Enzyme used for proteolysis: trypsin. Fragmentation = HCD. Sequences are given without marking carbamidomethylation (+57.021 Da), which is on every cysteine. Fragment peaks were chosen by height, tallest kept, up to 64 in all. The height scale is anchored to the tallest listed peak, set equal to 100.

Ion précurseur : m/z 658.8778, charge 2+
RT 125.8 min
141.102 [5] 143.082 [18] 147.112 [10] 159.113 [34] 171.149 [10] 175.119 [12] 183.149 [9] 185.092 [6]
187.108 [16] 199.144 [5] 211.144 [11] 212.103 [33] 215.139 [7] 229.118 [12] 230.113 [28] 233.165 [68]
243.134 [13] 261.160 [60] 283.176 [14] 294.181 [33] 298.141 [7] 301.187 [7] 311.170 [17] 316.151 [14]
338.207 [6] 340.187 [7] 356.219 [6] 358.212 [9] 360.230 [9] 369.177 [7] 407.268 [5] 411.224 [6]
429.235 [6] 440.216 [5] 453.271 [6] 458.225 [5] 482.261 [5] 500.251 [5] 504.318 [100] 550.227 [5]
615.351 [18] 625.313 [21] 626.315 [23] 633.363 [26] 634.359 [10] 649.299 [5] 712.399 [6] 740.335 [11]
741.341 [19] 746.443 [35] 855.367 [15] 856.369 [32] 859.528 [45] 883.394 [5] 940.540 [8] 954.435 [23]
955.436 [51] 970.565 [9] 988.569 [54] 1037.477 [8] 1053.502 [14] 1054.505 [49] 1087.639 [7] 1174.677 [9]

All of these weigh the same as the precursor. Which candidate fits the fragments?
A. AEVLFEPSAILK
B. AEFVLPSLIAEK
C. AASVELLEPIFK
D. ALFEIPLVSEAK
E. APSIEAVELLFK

AASVELLEPIFK, labeled C.

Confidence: 0.99
Peaks accounted for:
| m/z | ion |
|---|---|
| 147.112 | y1 +K |
| 294.181 | y2 +F |
| 407.268 | y3 +I |
| 504.318 | y4 +P |
| 633.363 | y5 +E |
| 746.443 | y6 +L |
| 859.528 | y7 +L |
| 988.569 | y8 +E |
| 1087.639 | y9 +V |
| 1174.677 | y10 +S |
| 143.082 | b2 +AA |
| 230.113 | b3 +S |
| 458.225 | b5 +VE |
| 615.351 | y5-H2O |
| 970.565 | y8-H2O |
| 212.103 | b3-H2O |
| 311.170 | b4-H2O |
| 440.216 | b5-H2O |
| 159.113 | int SV-CO |
| 183.149 | int PI-CO |
| 187.108 | int SV |
| 211.144 | int PI |
| 215.139 | int EL-CO |
| 229.118 | int VE |
| 233.165 | int IF-CO |
| 243.134 | int EL |
| 261.160 | int IF |
| 298.141 | int SVE-H2O |
| 316.151 | int SVE |
| 338.207 | int ELL-H2O |
| 340.187 | int LEP |
| 356.219 | int ELL |
| 358.212 | int PIF |
| 429.235 | int SVEL |
| 453.271 | int LLEP |
Probable second peptide in the scan: ERVDVLLDPGSFVEMDR (3+, m/z 659.66): y1 175.119, y4 550.227, y5 649.299, b6 712.399, y7 883.394, y9 1037.477